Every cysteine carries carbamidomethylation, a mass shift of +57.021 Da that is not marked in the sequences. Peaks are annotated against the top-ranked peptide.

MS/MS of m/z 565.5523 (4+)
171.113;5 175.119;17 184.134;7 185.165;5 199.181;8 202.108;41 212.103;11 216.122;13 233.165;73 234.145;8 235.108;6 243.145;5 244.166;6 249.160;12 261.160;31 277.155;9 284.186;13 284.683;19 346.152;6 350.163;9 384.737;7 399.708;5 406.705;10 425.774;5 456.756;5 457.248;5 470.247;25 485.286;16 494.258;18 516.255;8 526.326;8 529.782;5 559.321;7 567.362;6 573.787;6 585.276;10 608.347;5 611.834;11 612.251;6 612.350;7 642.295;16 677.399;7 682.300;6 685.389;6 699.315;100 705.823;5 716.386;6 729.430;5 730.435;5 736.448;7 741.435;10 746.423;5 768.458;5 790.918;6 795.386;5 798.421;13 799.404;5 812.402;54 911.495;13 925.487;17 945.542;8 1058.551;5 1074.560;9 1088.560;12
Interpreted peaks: 175.12 (y1+ +R), 470.25 (y4+ +GTH), 585.28 (y5+ +D), 642.30 (y6+ +G), 699.32 (y7+ +G), 350.16 (y7++), 812.40 (y8+ +I), 406.71 (y8++), 925.49 (y9+ +I), 1088.56 (y10+ +Y), 261.16 (b2+ +FL), 529.78 (b9++), 457.25 (b4-H2O+), 456.76 (b8-H2O++), 233.17 (a2+), 171.11 (internal IG), 243.15 (internal NK), 249.16 (internal LY-CO), 277.16 (internal LY)
Possible identities: {"FLVDNKVNQLYIIGGDGTHR": 0.99}
Chemical formula: C101H159N29O30 | Calculated monoisotopic mass: 2258.1808 Da | Precursor error: -0.3 ppm | Share of listed intensity explained: 52% | Backbone bonds with an ion: 10 of 19 | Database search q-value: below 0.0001 | Residues whose order the peaks leave open: F1-L2, V3-Q9, G17-H19

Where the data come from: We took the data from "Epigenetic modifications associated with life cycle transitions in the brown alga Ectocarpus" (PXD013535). The sample derives from Ectocarpus siliculosus. The sample: strain: Ec32; material: histones from isolated nuclei; extract: acid-extracted histones, SDS-PAGE gel band, protease digest. Cleavage enzyme: trypsin. MS2 spectra: HCD, acquired on Q Exactive HF-X.